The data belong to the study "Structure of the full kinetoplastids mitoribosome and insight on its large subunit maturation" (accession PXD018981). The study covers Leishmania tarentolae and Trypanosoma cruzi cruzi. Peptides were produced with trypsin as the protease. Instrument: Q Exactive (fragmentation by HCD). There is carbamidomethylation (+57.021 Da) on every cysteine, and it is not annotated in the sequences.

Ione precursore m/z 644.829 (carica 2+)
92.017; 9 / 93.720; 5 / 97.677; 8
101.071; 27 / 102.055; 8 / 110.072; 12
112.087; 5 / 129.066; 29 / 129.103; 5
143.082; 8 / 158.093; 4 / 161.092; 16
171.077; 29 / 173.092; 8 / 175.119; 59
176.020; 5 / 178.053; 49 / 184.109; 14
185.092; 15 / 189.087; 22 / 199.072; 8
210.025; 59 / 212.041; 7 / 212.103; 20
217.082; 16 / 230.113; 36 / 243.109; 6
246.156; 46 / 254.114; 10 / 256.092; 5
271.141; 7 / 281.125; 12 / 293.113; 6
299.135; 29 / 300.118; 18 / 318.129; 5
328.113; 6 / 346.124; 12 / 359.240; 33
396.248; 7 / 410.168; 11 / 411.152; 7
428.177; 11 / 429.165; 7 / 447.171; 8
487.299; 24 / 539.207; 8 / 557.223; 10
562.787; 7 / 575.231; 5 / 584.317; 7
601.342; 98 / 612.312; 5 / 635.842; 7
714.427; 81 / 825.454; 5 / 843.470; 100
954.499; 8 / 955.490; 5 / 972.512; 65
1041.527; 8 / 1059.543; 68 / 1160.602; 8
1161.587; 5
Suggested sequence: GATSEEINQLAR
Conf.: near certain, 99%
Not ruled out: none close
Modifications: none
Formula: C52H89N17O21
Theoretical neutral mass: 1287.6419 Da
Bond coverage: 10 of 11
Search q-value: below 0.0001
Protein match: Trichohyalin (LtaPh_2210000, A0A640KG94)
Position in protein: 316-327
Taxon: Leishmania tarentolae
Neutral mass: 1287.643 Da
Assignments: 175.119 (y1), 246.156 (y2), 359.240 (y3), 487.299 (y4), 601.342 (y5), 714.427 (y6), 843.470 (y7), 972.512 (y8), 1059.543 (y9), 129.066 (b2), 230.113 (b3), 575.231 (b6), 158.093 (y1-NH3), 584.317 (y5-NH3), 825.454 (y7-H2O), 954.499 (y8-H2O), 955.490 (y8-NH3), 1041.527 (y9-H2O), 212.103 (b3-H2O), 299.135 (b4-H2O), 428.177 (b5-H2O), 557.223 (b6-H2O), 101.071 (a2), 161.092 (int. TS-CO), 171.077 (int. TS-H2O), 173.092 (int. AT), 189.087 (int. TS), 199.072 (int. SE-H2O), 217.082 (int. SE), 243.109 (int. NQ), 300.118 (int. TSE-H2O), 318.129 (int. TSE), 328.113 (int. SEE-H2O), 346.124 (int. SEE), 447.171 (int. TSEE), 102.055 (immonium E), 112.087 (immonium R-NH3)